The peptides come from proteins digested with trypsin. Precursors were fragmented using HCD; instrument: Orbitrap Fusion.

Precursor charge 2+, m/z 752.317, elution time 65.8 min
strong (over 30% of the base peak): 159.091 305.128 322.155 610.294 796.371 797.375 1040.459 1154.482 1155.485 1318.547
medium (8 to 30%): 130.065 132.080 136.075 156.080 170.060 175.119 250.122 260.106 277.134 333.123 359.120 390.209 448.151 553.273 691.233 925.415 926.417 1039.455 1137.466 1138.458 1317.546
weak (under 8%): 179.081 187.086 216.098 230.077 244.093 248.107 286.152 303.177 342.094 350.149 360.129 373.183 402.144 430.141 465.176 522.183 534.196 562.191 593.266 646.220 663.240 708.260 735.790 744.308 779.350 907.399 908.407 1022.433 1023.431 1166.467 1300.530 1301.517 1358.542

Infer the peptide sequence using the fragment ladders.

A precursor at m/z 752.317 with charge 2+ means a neutral mass of 1502.619 Da.

y ions: C-terminus first, starting mass water plus a proton (19.018):
y1 175.119: +156.101 = R
y2 303.177: +128.058 = Q
y3 390.209: +87.032 = S
y4 553.273: +163.064 = Y
y5 610.294: +57.021 = G
y6 796.371: +186.077 = W
y7 925.415: +129.044 = E
y8 1039.455: +114.040 = N
y9 1154.482: +115.027 = D
y10 1317.546: +163.064 = Y
From the last y ion up to MH+: 186.08 = W

b ladder, read from the N-terminal end, beginning with a proton (1.007):
b2 350.149: +349.142 = perhaps W + Y (order unknown)
b3 465.176: +115.027 = D
b5 708.260: +243.084 = perhaps D + Q, or E + N, or G + W (order unknown)

Matched peptide: WYDNEWGYSQR. Calculated mass: 1502.621 Da.

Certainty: almost certain
Peak annotations:
159.091	imm(W)
610.294	y5
796.371	y6
322.155	a2
1154.482	y9
390.209	y3
1039.455	y8
175.119	y1
136.075	imm(Y)
925.415	y7
553.273	y4
1137.466	y9-NH3
359.120	internal DNE
1317.546	y10
691.233	b5-NH3
350.149	b2
373.183	y3-NH3
465.176	b3
303.177	y2
562.191	b4-NH3
779.350	y6-NH3
708.260	b5
907.399	y7-H2O
230.077	internal DN
244.093	internal NE
593.266	y5-NH3
216.098	internal SQ
286.152	y2-NH3
1022.433	y8-NH3
522.183	internal YDNE
1300.530	y10-NH3